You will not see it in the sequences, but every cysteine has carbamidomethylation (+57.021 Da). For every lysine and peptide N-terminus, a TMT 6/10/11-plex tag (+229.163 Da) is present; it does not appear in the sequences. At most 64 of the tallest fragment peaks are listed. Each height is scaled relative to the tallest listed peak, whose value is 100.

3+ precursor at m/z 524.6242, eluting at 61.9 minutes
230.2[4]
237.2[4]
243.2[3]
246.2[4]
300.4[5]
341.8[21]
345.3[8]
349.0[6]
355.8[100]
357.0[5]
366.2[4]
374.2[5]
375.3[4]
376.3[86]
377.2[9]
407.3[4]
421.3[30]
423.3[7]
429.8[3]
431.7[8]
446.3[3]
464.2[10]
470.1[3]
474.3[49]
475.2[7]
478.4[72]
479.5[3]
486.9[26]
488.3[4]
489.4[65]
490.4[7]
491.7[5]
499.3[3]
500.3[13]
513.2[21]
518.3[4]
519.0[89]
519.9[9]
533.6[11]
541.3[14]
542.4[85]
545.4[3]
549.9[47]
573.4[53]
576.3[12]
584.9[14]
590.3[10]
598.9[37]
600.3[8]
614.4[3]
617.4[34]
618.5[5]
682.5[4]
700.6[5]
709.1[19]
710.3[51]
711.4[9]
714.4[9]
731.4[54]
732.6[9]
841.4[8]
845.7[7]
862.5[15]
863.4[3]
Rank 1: DEVHMNQIK (confidence 0.99)
PTMs: only the fixed ones
Elemental formula: C62[13C]8H116N16[15N]2O20S
Calculated mass: 1570.8543 Da
Bonds covered: 8 of 8
Protein match: Beta-alanine synthase (PAPYR_7641, A0ABQ8UCJ0)
Protein positions: 173-181
Measured neutral mass: 1570.851 Da
Order not fixed by the main ion series: none
Identified fragments:
230.2[4] = unassigned
237.2[4] = unassigned
243.2[3] = unassigned
246.2[4] = unassigned
300.4[5] = unassigned
341.8[21] = unassigned
345.3[8] = b1+
349.0[6] = unassigned
355.8[100] = b4++
357.0[5] = unassigned
366.2[4] = unassigned
374.2[5] = unassigned
375.3[4] = unassigned
376.3[86] = y1+
377.2[9] = y1+ 13C
407.3[4] = unassigned
421.3[30] = b5++
423.3[7] = unassigned
429.8[3] = unassigned
431.7[8] = y5++
446.3[3] = a2+
464.2[10] = unassigned
470.1[3] = unassigned
474.3[49] = b2+
475.2[7] = b2+ 13C
478.4[72] = b6++
479.5[3] = unassigned
486.9[26] = unassigned
488.3[4] = unassigned
489.4[65] = y2+
490.4[7] = y2+ 13C
491.7[5] = unassigned
499.3[3] = unassigned
500.3[13] = y6++
513.2[21] = unassigned
518.3[4] = unassigned
519.0[89] = precursor-H2O+++
519.9[9] = unassigned
533.6[11] = unassigned
541.3[14] = unassigned
542.4[85] = b7++
545.4[3] = a3+
549.9[47] = y7++
573.4[53] = b3+
576.3[12] = unassigned
584.9[14] = unassigned
590.3[10] = b8-NH3++ or b8-H2O++
598.9[37] = b8++
600.3[8] = y3-NH3+
614.4[3] = y8++
617.4[34] = y3+
618.5[5] = y3+ 13C
682.5[4] = unassigned
700.6[5] = unassigned
709.1[19] = unassigned
710.3[51] = b4+
711.4[9] = b4+ 13C
714.4[9] = unassigned
731.4[54] = y4+
732.6[9] = unassigned
841.4[8] = b5+
845.7[7] = unassigned
862.5[15] = y5+
863.4[3] = y5+ 13C

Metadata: Source organism: Paratrimastix pyriformis. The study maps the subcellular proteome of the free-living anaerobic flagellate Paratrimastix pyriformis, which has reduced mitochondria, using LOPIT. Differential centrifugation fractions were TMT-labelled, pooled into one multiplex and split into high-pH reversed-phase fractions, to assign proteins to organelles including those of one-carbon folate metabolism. Recorded for this sample: material: cells; tmt channels: differential centrifugation subcellular fractions (LOPIT). Digestion of the proteins employed trypsin. Spectra from Orbitrap Fusion, fragmentation method CID. Expect fragment mass errors of up to 0.5 m/z.